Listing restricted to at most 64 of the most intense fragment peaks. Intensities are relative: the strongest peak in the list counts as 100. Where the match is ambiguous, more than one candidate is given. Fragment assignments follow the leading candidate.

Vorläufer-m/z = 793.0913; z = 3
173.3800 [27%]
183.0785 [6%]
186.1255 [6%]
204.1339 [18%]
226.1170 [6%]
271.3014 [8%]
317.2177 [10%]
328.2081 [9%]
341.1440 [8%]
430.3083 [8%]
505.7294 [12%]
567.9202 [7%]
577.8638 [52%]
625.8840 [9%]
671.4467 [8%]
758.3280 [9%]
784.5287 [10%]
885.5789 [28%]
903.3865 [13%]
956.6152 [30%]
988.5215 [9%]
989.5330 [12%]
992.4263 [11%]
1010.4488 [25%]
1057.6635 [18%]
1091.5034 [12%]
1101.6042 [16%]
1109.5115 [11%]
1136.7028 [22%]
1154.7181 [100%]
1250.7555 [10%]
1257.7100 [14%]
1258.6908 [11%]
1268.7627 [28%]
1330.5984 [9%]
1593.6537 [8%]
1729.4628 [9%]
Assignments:
204.1339 → y2
317.2177 → y3
430.3083 → y4
671.4467 → y6
784.5287 → y7
885.5789 → y8
956.6152 → y9
1057.6635 → y10
1154.7181 → y11
577.8638 → y11²⁺
1268.7627 → y12
1010.4488 → b10
1109.5115 → b11
186.1255 → y2-H2O
1136.7028 → y11-H2O
1250.7555 → y12-H2O
625.8840 → y12-H2O²⁺
183.0785 → b2-H2O
341.1440 → b4-H2O
758.3280 → b8-H2O
992.4263 → b10-H2O
1091.5034 → b11-H2O
Candidate: EAASSTQTYAVNPTATLQLLLGK
Est. probability: 0.99
Runners-up: none
Modifications: none; Formula: C104H173N27O36; Monoisotopic mass: 2376.2537 Da; Precursor error: -0.7 ppm; Explained intensity: 72%; Source protein: Lipoprotein LprG (FEAC_11590, A0A0D8FUR9); Location: 149-171; Taxon: Ferrimicrobium acidiphilum; Specificity: one end was not made by the enzyme

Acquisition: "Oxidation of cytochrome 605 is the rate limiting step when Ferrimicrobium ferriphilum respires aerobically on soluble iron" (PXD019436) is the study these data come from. Sample species: Ferrimicrobium acidiphilum DSM 19497. Recorded for this sample: strain: DSM 19497; material: cells. Protein cleavage by trypsin. The instrument in this experiment was Orbitrap Fusion; ions were fragmented by HCD.